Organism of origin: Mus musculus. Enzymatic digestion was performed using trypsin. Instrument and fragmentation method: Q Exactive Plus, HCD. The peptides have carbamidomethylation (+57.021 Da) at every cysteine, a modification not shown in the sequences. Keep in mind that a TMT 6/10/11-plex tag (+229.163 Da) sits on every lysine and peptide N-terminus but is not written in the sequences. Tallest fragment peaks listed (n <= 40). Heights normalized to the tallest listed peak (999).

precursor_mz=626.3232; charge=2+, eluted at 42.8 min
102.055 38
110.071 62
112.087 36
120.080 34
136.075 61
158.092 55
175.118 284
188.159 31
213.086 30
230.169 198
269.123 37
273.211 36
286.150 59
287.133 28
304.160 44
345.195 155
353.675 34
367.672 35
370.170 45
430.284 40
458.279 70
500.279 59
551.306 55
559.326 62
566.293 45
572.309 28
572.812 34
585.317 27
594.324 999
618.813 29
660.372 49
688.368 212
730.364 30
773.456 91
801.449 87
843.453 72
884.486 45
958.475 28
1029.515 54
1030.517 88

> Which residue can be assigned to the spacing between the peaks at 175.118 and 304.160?
The match is glutamate (E): gap 129.042, residue mass 129.043.

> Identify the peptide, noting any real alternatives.
DITEIM(ox)ER - 99%

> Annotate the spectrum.
594.324  prec-CH4SO++
175.118  y1
688.368  b4
230.169  intact tag
345.195  b1
773.456  a5
801.449  b5
843.453  y7-CH4SO
458.279  b2
559.326  b3
286.150  y2-H2O
500.279  y4-CH4SO
158.092  y1-NH3
660.372  a4
884.486  b6-CH4SO
304.160  y2
430.284  a2
102.055  imm. E
112.087  imm. R-NH3
730.364  y6-CH4SO
287.133  y2-NH3

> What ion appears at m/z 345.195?
m/z: 345.195 | Ion: b1 | Description: the first residue (D), charge 1+

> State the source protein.
Interferon-induced very large GTPase 1 (Gvin1, Q80SU7), residues 154 to 161; number of other genes with the same peptide: 1.

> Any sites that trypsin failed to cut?
It has none.